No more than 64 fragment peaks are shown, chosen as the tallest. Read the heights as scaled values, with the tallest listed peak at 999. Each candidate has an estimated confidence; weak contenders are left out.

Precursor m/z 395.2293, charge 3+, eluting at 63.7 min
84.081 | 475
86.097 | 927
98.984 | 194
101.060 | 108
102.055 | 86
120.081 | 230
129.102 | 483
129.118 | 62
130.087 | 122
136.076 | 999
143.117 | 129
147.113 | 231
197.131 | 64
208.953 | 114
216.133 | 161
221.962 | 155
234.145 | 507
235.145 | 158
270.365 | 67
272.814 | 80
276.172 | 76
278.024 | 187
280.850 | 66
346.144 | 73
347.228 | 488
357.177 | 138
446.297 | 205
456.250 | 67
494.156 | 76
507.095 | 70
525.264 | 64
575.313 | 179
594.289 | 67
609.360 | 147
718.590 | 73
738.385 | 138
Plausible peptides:
  FKAEVYVLSK | 0.99
Molecular formula: C57H90N12O15
Monoisotopic mass: 1182.6649 Da
Share of listed intensity explained: 73%
Cleavages seen: 6 of 9
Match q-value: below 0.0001
From protein: Elongation factor Tu (tuf, A0ABN3ZL50)
Residues: 307-316
Measured neutral mass: 1182.666 Da
Assignments: imm. K-NH3 at 84.081 | imm. L/I at 86.097 | imm. E at 102.055 | imm. F at 120.081 | y1-H2O at 129.102 | y1-NH3 at 130.087 | imm. Y at 136.076 | y1 at 147.113 | y2-H2O at 216.133 | y2 at 234.145 | b2 at 276.172 | y3 at 347.228 | y4 at 446.297 | b5 at 575.313 | y5 at 609.360 | b6 at 738.385

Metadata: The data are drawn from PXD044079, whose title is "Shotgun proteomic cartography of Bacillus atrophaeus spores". Organism(s): Bacillus atrophaeus ATCC 9372. Sample details: strain: ATCC 9372; material: spores; extract: SDS-PAGE single band, trypsin digest. Proteins were proteolysed with trypsin. The measurements were made on Q Exactive HF.